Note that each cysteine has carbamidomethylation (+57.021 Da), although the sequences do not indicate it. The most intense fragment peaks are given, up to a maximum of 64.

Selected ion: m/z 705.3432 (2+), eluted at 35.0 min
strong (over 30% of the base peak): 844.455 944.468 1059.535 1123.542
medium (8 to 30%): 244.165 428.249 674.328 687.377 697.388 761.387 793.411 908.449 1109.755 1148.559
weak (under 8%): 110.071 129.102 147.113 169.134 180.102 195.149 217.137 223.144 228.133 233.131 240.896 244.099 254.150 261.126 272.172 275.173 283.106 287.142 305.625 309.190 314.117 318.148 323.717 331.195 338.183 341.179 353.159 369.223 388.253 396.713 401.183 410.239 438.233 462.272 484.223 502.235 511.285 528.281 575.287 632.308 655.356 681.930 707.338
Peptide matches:
  [+42.0106]-IMNTFSVM[+15.9949]PSPK - 0.85
  other - 0.15
Elemental formula: C62H100N14O19S2; Monoisotopic mass: 1408.6731 Da; Precursor mass error: -0.9 ppm; Bonds covered: 9 of 11; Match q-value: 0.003; Observed mass: 1408.672 Da
Matched peaks: y1 +K (147.113), y2 +P (244.165), y3 +S (331.195), y4 +P (428.249), y5 +M[+15.9949] (575.287), y7 +SV (761.387), y8 +F (908.449), y10 +NT (1123.542), b2 +[+42.0106]-IM (287.142), b3 +N (401.183), b4 +T (502.235), y1-H2O (129.102), y4-H2O (410.239), y5-CH4SO (511.285), y7-CH4SO (697.388), y8-CH4SO (844.455), b4-H2O (484.223)

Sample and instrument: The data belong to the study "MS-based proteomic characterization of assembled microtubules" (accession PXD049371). Material from Bos taurus was analysed. Conditions of this sample: material: assembled microtubules from brain tubulin; treatment: assembly with GDP-tubulin. Proteins were proteolysed with trypsin. Measured on Q Exactive HF.